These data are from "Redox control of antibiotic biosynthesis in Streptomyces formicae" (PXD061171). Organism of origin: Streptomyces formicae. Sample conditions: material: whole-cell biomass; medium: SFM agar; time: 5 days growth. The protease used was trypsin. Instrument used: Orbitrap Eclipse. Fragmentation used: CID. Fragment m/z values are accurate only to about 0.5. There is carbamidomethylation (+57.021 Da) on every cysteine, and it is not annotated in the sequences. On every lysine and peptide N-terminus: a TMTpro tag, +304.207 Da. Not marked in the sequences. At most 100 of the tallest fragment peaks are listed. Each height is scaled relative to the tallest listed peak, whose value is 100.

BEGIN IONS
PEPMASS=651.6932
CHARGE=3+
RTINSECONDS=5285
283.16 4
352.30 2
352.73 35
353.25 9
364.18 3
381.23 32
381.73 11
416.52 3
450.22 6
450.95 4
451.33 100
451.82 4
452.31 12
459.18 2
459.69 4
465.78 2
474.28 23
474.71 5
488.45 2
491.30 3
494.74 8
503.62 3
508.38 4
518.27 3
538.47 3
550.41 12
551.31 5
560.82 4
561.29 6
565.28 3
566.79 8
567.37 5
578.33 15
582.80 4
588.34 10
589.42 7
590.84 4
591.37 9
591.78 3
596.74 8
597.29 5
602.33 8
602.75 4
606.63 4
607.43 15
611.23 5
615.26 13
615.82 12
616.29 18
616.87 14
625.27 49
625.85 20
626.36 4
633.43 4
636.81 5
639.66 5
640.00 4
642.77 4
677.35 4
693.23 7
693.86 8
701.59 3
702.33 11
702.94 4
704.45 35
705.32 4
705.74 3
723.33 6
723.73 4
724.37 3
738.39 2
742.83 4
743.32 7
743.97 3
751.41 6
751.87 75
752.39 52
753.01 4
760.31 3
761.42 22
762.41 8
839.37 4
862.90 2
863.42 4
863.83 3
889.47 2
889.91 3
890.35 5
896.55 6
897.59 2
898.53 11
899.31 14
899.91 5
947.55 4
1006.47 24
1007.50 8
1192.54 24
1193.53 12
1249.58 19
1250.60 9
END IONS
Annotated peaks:
mz,ion
352.73,y4^2
381.23,y5^2
451.33,y1
474.28,y6^2
491.30,b1
494.74,b6-18^2
550.41,y2
551.31,y2+i
596.74,b7^2
607.43,y3
616.29,b8-18^2
625.27,b8^2
677.35,b2
702.33,b10^2
704.45,y4
705.32,y4+i
751.87,b11^2
761.42,y5
762.41,y5+i
947.55,y6
1006.47,b6
1007.50,b6+i
1192.54,b7
1193.53,b7+i
1249.58,b8
1250.60,b8+i
Best candidate: WWNGSAWGPGVK
ID confidence: almost certain, 99%
Formula: C81[13C]14H135N19[15N]4O21 | Precursor error: +1.2 ppm | Share of listed intensity explained: 56% | Cleavages seen: 8 of 11 | From protein: Putative sialidase (KY5_7050c, A0A291QKH3) | Position in protein: 350-361 | Observed mass: 1952.058 Da